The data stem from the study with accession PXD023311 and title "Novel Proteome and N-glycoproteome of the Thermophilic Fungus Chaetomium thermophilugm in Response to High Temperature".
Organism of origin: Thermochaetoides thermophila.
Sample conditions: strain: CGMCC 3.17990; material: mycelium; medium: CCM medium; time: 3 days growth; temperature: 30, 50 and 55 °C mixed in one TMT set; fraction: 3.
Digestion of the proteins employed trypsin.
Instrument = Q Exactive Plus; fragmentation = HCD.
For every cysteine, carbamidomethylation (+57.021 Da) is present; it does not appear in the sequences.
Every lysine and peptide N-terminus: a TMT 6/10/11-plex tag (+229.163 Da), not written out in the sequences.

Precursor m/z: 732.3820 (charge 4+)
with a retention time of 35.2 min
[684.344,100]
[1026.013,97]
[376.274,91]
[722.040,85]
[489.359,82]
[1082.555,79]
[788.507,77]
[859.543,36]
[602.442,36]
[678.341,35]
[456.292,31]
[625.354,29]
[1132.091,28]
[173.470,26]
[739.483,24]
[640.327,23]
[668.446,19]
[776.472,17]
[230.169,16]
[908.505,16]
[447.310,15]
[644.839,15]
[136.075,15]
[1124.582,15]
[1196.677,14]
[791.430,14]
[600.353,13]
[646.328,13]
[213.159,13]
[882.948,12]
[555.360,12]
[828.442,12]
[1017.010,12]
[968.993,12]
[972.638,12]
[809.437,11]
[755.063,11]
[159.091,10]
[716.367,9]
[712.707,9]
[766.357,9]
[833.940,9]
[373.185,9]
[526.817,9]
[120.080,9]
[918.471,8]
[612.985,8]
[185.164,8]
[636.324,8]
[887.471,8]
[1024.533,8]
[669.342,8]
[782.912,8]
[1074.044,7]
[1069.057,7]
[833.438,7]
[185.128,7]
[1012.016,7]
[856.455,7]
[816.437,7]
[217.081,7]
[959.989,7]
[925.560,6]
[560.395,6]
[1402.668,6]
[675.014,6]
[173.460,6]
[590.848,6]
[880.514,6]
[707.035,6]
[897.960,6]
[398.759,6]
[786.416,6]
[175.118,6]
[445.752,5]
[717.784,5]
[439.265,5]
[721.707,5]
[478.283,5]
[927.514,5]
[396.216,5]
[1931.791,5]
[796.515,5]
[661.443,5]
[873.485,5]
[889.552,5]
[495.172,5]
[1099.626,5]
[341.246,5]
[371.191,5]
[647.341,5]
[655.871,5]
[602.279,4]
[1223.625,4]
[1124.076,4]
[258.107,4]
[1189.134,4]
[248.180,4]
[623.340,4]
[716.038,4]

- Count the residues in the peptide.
  Peptide length = 25 residues.

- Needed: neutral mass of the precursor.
  The value is 2925.499 Da, the product of (m/z − 1.00728) and 4.

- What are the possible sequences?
  1) TFFPSVTDYDLGSAPSSWALVPAIR (prob. 0.99)

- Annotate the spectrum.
  120.080 -> immonium F, 136.075 -> immonium Y, 159.091 -> immonium W, 175.118 -> y1, 230.169 -> whole tag, 439.265 -> y4-NH3, 456.292 -> y4, 478.283 -> b2, 555.360 -> y5, 625.354 -> b3, 668.446 -> y6, 739.483 -> y7, 791.430 -> b5-H2O, 809.437 -> b5, 880.514 -> a6, 908.505 -> b6, 925.560 -> y8, 1099.626 -> y10, 1124.582 -> b8, 1196.677 -> y11, 1402.668 -> b10

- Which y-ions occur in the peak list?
  y1, y4, y5, y6, y7, y8, y10 and y11.